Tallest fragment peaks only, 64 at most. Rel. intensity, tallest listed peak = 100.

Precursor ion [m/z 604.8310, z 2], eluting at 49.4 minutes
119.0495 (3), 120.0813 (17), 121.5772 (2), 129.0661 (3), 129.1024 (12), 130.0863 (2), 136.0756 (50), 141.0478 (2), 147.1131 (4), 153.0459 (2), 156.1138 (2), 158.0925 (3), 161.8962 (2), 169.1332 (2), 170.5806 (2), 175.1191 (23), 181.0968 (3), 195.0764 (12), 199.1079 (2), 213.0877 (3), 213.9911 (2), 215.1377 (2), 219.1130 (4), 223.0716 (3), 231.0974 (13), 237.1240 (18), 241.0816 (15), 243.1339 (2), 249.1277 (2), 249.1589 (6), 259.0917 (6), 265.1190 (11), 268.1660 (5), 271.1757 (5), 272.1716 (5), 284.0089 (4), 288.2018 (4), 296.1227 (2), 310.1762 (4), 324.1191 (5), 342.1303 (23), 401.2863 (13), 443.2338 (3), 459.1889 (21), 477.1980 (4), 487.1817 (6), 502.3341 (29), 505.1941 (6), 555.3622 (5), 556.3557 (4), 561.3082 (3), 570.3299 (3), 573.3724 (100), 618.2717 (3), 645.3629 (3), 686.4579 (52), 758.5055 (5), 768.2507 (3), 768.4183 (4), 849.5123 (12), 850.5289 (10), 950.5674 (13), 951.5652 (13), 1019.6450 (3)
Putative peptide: EETYIATILR
Match confidence: 99%
Other candidates: none in contention
Mods: none
Chemical formula: C54H89N13O18
Calculated monoisotopic mass: 1207.6449 Da
Mass error: +2.1 ppm
Explained intensity: 69%
Backbone bonds with an ion: 8 of 9
Protein: Serine/threonine-protein kinase 25 (STK25, O00506)
Position in protein: 113-122
Protein's organism: Homo sapiens
Fragment annotation: 573.3724 = y5, 686.4579 = y6, 136.0756 = Imm-Y, 502.3341 = y4, 342.1303 = b3-18, 175.1191 = y1, 237.1240 = internal TY-28, 241.0816 = b2-18, 231.0974 = a2, 401.2863 = y3, 951.5652 = y8 isotope, 950.5674 = y8, 849.5123 = y7, 265.1190 = internal TY, 259.0917 = b2, 505.1941 = b4-18, 555.3622 = y5-18, 271.1757 = y2-17, 288.2018 = y2, 618.2717 = b5-18, 158.0925 = y1-17, 215.1377 = internal TI

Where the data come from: The sample was sourced from Homo sapiens. Precursor fragmentation: HCD.